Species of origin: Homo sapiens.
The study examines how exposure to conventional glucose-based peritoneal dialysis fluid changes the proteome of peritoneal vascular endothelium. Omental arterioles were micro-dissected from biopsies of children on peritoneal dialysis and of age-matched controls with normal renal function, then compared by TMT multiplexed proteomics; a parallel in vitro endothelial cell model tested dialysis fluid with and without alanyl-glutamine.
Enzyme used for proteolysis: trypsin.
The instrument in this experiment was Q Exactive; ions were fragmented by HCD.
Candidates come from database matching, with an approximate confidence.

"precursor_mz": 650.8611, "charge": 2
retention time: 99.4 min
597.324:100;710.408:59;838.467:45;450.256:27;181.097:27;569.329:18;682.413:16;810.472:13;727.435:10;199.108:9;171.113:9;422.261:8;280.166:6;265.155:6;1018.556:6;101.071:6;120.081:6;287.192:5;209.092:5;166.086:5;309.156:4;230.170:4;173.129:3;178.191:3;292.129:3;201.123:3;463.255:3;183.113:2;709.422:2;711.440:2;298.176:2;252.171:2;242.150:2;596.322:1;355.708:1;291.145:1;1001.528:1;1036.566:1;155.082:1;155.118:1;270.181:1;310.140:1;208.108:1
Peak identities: 166.09 y1+, 265.16 y2+, 463.26 y4+, 287.19 b1+, 450.26 b2+, 597.32 b3+, 710.41 b4+, 838.47 b5+, 1036.57 b7+, 1018.56 b7-H2O+, 422.26 a2+, 569.33 a3+, 682.41 a4+, 810.47 a5+, 171.11 int. PT-CO, 173.13 int. TV-CO, 181.10 int. PT-H2O, 183.11 int. TV-H2O, 199.11 int. PT, 201.12 int. TV, 242.15 int. IQ, 280.17 int. PTV-H2O, 298.18 int. PTV, 101.07 imm. Q, 120.08 imm. F, 230.17 tag ion
Matches:
* (+229.16)-GYFIQPTVF - almost certain
PTMs: a TMT 6/10/11-plex tag on the N-terminus
Molecular formula: C62[13C]4H94N11[15N]O15
Backbone bonds with an ion: 7 of 8
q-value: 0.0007
From protein: Aldehyde dehydrogenase, mitochondrial (ALDH2, P05091)
Organism: Homo sapiens
Observed mass: 1299.708 Da
Stretches of unproven order: P6-T7